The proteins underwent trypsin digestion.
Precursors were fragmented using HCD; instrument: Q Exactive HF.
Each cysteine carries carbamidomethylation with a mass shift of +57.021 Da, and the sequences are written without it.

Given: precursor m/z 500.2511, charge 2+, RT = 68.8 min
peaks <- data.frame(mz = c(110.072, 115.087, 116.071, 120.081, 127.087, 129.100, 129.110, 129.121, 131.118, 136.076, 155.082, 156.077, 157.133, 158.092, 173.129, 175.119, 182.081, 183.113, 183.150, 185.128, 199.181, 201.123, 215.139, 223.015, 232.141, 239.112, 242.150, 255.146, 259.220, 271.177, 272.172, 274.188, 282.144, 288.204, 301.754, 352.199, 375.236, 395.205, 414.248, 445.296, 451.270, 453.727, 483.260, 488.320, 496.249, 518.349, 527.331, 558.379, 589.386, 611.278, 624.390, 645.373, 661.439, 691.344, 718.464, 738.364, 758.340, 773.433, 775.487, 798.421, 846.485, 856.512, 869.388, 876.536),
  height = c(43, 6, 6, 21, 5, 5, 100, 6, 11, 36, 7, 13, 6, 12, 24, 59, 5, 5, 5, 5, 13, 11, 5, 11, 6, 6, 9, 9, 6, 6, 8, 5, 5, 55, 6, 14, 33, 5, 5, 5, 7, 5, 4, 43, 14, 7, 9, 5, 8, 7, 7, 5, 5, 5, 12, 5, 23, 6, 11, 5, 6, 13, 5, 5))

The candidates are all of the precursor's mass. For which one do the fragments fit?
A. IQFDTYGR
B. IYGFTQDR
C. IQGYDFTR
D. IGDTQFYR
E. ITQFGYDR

The answer is A, IQFDTYGR. Matched b and y fragment ions: 7 for A, 1 for B, 3 for C, 1 for D and 2 for E.

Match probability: 99%
Peak labels:
175.12 y1
136.08 imm. Y
758.34 y6
120.08 imm. F
496.25 y4
158.09 y1-NH3
242.15 b2
611.28 y5
232.14 y2
395.21 y3
869.39 y7-NH3